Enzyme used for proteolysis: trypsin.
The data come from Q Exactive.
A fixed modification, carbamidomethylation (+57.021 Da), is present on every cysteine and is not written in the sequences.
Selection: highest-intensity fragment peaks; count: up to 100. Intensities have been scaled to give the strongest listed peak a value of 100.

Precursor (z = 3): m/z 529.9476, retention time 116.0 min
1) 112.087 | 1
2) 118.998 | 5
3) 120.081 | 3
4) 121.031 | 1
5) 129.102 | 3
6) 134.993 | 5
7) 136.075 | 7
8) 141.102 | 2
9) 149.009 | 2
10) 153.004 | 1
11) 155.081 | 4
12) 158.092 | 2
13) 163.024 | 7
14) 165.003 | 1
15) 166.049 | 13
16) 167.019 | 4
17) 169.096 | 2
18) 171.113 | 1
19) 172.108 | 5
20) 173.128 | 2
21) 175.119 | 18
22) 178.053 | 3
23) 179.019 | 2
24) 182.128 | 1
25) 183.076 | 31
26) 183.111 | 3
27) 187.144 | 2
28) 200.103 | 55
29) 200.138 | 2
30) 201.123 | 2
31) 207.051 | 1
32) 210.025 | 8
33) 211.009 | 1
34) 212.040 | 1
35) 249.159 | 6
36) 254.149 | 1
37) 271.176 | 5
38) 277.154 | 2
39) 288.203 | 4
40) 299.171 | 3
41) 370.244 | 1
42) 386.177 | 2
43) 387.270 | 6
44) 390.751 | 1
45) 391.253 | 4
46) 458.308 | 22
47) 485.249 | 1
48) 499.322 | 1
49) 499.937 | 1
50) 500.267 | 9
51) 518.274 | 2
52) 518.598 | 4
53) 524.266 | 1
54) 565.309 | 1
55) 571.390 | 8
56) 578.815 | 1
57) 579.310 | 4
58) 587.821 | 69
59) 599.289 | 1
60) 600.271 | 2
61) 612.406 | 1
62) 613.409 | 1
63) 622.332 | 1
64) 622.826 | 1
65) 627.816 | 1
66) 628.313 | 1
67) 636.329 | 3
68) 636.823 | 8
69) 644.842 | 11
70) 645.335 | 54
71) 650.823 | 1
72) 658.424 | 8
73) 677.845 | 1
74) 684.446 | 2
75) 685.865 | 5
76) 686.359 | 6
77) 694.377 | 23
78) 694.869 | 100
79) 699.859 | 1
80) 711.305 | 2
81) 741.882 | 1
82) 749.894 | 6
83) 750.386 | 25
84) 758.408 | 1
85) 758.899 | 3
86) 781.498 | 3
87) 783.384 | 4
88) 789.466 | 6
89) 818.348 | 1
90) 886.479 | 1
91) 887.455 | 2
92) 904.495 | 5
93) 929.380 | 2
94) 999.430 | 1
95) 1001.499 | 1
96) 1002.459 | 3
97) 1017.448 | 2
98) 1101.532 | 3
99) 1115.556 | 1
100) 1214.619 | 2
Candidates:
1. AQVN[Deamidated]NRDMSIAVLR (98%)
PTMs: deamidation on N4
Calculated monoisotopic mass: 1586.8199 Da
Precursor mass error: +0.7 ppm
Matched intensity: 72%
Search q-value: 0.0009
Precursor neutral mass: 1586.821 Da
Order not fixed by the main ion series: N5-R6
Marked peaks:
- 112.087: immonium R-NH3
- 158.092: y1-NH3
- 171.113: int AV
- 172.108: a2
- 173.128: int SI-CO
- 175.119: y1
- 183.076: b2-NH3
- 183.111: int SI-H2O
- 200.103: b2
- 201.123: int SI
- 271.176: a3
- 288.203: y2
- 299.171: b3
- 370.244: y3-NH3
- 386.177: int N[Deamidated]NR
- 387.270: y3
- 458.308: y4
- 485.249: int VN[Deamidated]NR
- 524.266: precursor-NH3+++
- 571.390: y5
- 578.815: y10-H2O++
- 579.310: y10-NH3++
- 587.821: y10++
- 636.329: y11-H2O++
- 636.823: y11-NH3++
- 645.335: y11++
- 650.823: b12++
- 658.424: y6
- 685.865: y12-H2O++
- 686.359: y12-NH3++
- 694.869: y12++
- 749.894: y13-H2O++
- 750.386: y13-NH3++
- 758.899: y13++
- 789.466: y7
- 886.479: y8-H2O
- 904.495: y8
- 999.430: b9-H2O
- 1017.448: b9